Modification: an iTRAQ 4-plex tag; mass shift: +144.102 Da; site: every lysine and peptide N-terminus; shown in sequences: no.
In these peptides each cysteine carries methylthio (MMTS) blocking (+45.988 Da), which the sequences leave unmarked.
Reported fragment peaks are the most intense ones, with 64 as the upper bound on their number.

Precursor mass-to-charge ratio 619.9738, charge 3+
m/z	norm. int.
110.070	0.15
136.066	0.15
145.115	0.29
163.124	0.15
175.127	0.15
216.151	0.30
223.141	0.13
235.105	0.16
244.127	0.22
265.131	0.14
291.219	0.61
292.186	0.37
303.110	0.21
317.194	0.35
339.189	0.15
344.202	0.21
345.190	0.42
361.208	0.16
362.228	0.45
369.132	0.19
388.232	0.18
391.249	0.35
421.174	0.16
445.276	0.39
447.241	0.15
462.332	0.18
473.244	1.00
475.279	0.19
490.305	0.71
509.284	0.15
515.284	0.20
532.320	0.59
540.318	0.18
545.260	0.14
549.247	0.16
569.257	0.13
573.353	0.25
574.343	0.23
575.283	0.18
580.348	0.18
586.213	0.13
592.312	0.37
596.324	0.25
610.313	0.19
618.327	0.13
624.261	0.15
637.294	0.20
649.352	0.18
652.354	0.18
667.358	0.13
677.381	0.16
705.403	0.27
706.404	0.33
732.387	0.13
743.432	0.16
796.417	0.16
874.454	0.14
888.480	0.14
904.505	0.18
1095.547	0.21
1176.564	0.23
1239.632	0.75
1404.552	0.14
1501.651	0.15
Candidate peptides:
* FVVTNADGNEASAM[Oxidation]K (confidence 0.99)
Formula: C73[13C]6H128N20[15N]2O27S; Calculated mass: 1856.9182 Da; Share of listed intensity explained: 23%; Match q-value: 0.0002; Measured neutral mass: 1856.900 Da
What each peak is: y1 291.22, b2 391.25, b3 490.31, y3 509.28, y4-CH4SO 532.32, b4-H2O 573.35, y4 596.32, y5-H2O 649.35, y5 667.36, b5 705.40, b7-NH3 874.45

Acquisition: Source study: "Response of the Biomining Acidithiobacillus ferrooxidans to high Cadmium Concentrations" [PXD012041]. The sample material stems from Acidithiobacillus ferrooxidans ATCC 53993. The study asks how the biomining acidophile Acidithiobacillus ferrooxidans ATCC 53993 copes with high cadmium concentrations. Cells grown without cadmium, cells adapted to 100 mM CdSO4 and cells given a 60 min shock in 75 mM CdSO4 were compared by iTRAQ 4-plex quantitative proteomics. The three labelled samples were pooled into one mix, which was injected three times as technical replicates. Experimental condition: strain: ATCC 53993; material: cells; itraq mix: control (114), adapted to 100 mM CdSO4 (115), 60 min shock in 75 mM CdSO4 (116). Digestion enzyme: trypsin. Spectra from TripleTOF 5600.